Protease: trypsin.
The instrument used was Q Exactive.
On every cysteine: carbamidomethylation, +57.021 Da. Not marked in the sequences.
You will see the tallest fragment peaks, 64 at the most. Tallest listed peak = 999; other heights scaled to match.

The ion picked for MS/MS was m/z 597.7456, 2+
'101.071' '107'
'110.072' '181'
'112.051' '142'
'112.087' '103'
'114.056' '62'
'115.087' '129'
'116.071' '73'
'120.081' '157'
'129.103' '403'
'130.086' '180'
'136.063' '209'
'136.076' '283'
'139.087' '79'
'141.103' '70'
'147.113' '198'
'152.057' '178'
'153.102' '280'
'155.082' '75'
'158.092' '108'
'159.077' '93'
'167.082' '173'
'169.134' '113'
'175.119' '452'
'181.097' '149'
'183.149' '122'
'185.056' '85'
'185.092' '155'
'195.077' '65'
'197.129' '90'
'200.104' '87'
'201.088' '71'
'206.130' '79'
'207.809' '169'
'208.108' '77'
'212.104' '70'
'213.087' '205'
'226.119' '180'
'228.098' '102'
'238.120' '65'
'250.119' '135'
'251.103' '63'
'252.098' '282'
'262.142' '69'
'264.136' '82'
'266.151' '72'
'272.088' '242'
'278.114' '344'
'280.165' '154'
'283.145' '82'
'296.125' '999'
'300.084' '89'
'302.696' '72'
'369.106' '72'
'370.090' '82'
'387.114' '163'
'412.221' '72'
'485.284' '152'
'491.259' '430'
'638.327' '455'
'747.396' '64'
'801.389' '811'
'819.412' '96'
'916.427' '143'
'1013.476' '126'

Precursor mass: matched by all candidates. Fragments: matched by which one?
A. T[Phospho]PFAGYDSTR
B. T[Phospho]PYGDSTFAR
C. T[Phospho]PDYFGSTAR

The peptide is T[Phospho]PDYFGSTAR (C). Compare the matched b and y ions: 3 for A, 3 for B and 6 for C.

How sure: 0.99
Peaks accounted for: R-NH3 immonium 112.087 | F immonium 120.081 | Y immonium 136.076 | y1-NH3+ 158.092 | y1+ 175.119 | b2-H3PO4+ 181.097 | b3-H3PO4+ 296.125 | y5+ 491.259 | y6+ 638.327 | y7+ 801.389 | y8+ 916.427 | y9+ 1013.476